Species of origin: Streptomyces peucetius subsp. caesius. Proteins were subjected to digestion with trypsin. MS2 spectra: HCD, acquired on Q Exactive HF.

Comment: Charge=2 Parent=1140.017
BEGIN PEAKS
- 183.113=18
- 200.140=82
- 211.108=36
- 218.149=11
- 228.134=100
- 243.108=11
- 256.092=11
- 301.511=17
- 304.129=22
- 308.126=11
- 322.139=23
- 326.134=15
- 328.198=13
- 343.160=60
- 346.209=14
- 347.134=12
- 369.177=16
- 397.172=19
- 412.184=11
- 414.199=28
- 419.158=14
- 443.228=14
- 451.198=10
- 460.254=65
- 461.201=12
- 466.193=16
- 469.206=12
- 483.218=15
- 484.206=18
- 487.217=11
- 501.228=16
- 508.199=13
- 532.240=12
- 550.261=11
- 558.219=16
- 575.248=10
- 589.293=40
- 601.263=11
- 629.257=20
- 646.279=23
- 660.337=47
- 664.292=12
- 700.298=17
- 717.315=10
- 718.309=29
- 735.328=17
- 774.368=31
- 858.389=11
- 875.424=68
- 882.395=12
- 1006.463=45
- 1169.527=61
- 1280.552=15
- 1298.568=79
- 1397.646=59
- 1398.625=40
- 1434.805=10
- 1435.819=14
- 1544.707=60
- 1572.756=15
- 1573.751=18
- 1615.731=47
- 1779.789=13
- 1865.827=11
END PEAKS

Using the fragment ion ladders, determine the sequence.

For the precursor at m/z 1140.017 in charge state 2+, the neutral mass is 2278.019 Da.

y-ion ladder, read starting at the C-terminus, from H2O plus a proton (19.018):
y2 218.149: +199.131 = maybe A + K; order not shown
y3 346.209: +128.060 = Q
y4 460.254: +114.045 = N
y5 589.293: +129.039 = E
y6 660.337: +71.044 = A
y7 774.368: +114.031 = N
y8 875.424: +101.056 = T
y9 1006.463: +131.039 = M
y10 1169.527: +163.064 = Y
y11 1298.568: +129.041 = E
y12 1397.646: +99.078 = V
y13 1544.707: +147.061 = F
y14 1615.731: +71.024 = A
y16 1865.827: +250.096 = maybe S + Y; order not shown
From the final y ion to the whole peptide (MH+): 413.20 = a stretch of undetermined residues

b ladder as read from the N-terminus, with a proton (1.007) as the base:
b2 228.134: +227.127 = maybe A + R, or L/I + N, or Q + V; order not shown
b3 343.160: +115.026 = D
b4 414.199: +71.039 = A
b5 501.228: +87.029 = S
b6 664.292: +163.064 = Y
b7 735.328: +71.036 = A
b8 882.395: +147.067 = F

Sequence with mass gaps: (227.127 Da)DASYAFVEYMTNAENQ(199.131 Da).

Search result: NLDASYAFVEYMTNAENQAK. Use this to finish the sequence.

NL weighs 227.127, for the gap of 227.127.
AK weighs 199.132, for the gap of 199.131.
Its calculated mass is 2278.021 Da, and the precursor gives 2278.019.

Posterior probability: 0.99
Fragment assignments: 218.149 y2 +AK, 346.209 y3 +Q, 460.254 y4 +N, 589.293 y5 +E, 660.337 y6 +A, 774.368 y7 +N, 875.424 y8 +T, 1006.463 y9 +M, 1169.527 y10 +Y, 1298.568 y11 +E, 1397.646 y12 +V, 1544.707 y13 +F, 1615.731 y14 +A, 1865.827 y16 +SY, 228.134 b2 +NL, 343.160 b3 +D, 414.199 b4 +A, 501.228 b5 +S, 664.292 b6 +Y, 735.328 b7 +A, 882.395 b8 +F, 328.198 y3-H2O, 443.228 y4-NH3, 858.389 y8-NH3, 1280.552 y11-H2O, 211.108 b2-NH3, 326.134 b3-NH3, 397.172 b4-NH3, 483.218 b5-H2O, 484.206 b5-NH3, 646.279 b6-H2O, 717.315 b7-H2O, 718.309 b7-NH3, 200.140 a2, 243.108 internal NQ, 304.129 internal ASY-H2O, 322.139 internal ASY, 469.206 internal SYAF